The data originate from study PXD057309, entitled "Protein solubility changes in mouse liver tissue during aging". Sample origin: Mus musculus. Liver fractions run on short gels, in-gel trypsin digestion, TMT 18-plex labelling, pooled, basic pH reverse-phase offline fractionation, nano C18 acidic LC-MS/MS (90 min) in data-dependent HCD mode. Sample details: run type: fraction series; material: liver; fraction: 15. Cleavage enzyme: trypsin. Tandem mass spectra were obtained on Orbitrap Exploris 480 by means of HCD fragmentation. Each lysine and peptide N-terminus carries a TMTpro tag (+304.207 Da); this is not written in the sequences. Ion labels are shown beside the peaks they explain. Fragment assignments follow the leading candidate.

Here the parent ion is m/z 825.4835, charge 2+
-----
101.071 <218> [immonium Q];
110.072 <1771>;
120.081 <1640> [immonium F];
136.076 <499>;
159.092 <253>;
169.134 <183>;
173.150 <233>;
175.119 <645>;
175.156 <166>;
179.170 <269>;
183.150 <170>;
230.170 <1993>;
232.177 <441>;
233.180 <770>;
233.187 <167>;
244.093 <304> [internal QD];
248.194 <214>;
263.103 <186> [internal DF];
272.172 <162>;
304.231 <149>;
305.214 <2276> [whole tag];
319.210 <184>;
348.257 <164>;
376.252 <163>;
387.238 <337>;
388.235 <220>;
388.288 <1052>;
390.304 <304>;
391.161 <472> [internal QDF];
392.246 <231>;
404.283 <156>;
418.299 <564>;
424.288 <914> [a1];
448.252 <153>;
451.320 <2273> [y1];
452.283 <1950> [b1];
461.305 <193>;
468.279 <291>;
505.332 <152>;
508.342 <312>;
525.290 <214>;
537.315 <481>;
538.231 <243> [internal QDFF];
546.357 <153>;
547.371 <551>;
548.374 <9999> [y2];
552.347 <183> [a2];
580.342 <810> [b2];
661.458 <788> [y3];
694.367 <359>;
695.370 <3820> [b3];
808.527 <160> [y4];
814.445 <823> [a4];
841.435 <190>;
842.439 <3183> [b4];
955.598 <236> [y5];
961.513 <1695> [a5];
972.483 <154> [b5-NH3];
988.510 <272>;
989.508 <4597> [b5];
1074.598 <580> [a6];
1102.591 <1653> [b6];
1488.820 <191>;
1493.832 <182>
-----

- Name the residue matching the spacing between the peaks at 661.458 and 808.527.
  A gap of 147.069 fits phenylalanine (F), residue mass 147.068.

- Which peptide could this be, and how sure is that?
  FQDFFIPK
Certainty: 0.99